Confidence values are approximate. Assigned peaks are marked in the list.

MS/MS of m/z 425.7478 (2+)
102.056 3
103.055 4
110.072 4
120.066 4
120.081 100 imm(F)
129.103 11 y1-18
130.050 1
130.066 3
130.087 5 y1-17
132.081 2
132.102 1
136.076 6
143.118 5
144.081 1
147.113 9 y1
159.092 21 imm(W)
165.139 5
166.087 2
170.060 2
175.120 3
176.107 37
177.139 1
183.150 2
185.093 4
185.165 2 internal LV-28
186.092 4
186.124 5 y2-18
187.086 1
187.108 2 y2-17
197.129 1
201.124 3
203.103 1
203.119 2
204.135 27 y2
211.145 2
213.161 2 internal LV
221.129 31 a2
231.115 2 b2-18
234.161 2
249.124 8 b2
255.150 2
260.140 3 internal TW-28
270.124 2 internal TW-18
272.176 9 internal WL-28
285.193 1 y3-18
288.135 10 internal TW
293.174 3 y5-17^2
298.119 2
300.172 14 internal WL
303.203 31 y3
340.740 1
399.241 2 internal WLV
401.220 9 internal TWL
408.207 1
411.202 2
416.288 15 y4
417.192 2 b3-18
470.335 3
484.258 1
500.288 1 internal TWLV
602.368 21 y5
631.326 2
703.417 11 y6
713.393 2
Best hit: FTWLVGK
Assignment confidence: 99%
Theoretical neutral mass: 849.4749 Da
Error: +7.2 ppm
Matched intensity: 74%
Backbone bonds with an ion: 6 of 6
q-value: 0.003
Precursor neutral mass: 849.481 Da
Residues whose order the peaks leave open: none

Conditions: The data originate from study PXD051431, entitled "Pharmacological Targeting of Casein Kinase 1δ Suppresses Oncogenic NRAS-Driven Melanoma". Sample: Homo sapiens. The study asks how oncogenic NRAS Q61 mutants are stabilised in melanoma and identifies CK1δ and the deubiquitinase USP46 as regulators. Tandem affinity purification coupled to mass spectrometry was used to find interactors of FLAG-S-tagged NRAS Q61R and USP46, compared with an empty vector control, in melanoma cells. Recorded for this sample: strain: SK-MEL-103; material: cells; treatment: bait: FLAG-S-NRAS Q61R; extract: tandem affinity purification (anti-FLAG then S-protein). Cleaved with trypsin. Mass spectrometer Q Exactive, fragmentation HCD.